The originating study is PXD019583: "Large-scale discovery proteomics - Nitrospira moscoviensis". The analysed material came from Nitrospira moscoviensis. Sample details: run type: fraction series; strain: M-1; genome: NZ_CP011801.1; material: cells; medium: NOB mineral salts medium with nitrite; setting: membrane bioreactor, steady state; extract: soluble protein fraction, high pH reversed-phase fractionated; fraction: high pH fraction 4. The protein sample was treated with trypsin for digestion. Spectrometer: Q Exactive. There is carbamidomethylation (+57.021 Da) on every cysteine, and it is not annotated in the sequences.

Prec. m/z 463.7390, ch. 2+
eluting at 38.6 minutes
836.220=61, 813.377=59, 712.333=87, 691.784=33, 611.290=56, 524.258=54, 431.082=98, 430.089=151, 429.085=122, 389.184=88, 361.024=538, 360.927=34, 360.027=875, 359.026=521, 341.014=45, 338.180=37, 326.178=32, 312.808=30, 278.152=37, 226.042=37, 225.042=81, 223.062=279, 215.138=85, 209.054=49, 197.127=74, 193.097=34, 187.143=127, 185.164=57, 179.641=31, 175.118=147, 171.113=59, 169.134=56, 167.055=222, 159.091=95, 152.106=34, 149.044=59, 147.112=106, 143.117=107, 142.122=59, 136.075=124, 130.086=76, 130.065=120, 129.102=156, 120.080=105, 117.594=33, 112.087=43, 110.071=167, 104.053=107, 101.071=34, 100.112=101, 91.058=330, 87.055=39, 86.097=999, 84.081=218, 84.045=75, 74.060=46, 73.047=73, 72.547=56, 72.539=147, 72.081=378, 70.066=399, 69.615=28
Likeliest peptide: LTTSWYR (99%)
Mods: none; Calculated monoisotopic mass: 925.4658 Da; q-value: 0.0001; Source protein: NADH-quinone oxidoreductase subunit D (nuoD, A0A0K2G6W7); Order not shown by the fragments: none
Marked peaks: {"175.118": "y1+", "338.180": "y2+", "524.258": "y3+", "611.290": "y4+", "712.333": "y5+", "813.377": "y6+", "215.138": "b2+", "197.127": "b2-H2O+", "187.143": "a2+", "74.060": "Imm-T", "86.097": "Imm-L/I", "112.087": "Imm-R-NH3", "136.075": "Imm-Y", "159.091": "Imm-W"}